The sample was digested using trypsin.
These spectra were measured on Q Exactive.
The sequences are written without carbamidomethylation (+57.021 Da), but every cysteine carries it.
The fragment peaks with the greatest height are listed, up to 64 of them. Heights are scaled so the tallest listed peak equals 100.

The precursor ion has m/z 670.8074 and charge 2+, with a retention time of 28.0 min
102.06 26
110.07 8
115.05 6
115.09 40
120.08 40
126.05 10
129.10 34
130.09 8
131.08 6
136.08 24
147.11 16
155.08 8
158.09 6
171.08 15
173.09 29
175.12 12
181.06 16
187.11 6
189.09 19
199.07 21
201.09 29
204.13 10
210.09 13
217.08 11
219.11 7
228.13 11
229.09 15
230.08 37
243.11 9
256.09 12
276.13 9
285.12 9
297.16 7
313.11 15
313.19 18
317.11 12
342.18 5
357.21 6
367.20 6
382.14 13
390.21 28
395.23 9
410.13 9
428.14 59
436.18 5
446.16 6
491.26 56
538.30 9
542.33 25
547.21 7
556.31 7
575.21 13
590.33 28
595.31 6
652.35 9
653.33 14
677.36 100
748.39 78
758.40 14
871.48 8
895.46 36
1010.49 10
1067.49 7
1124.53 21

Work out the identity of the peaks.
175.12 y1 +R; 390.21 y4 +GGT; 491.26 y5 +T; 590.33 y6 +V; 677.36 y7 +S; 748.39 y8 +A; 895.46 y9 +F; 1010.49 y10 +D; 1124.53 y12 +GG; 217.08 b2 +ES; 158.09 y1-NH3; 199.07 b2-H2O; 256.09 b3-H2O; 313.11 b4-H2O; 428.14 b5-H2O; 575.21 b6-H2O; 102.06 a1; 189.09 a2; 115.05 internal-GG; 187.11 internal-SV; 219.11 internal-FA; 230.08 internal-GGD; 317.11 internal-SGGD; 120.08 imm. F

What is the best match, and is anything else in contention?
ESGGDFASVTGGTR (99%)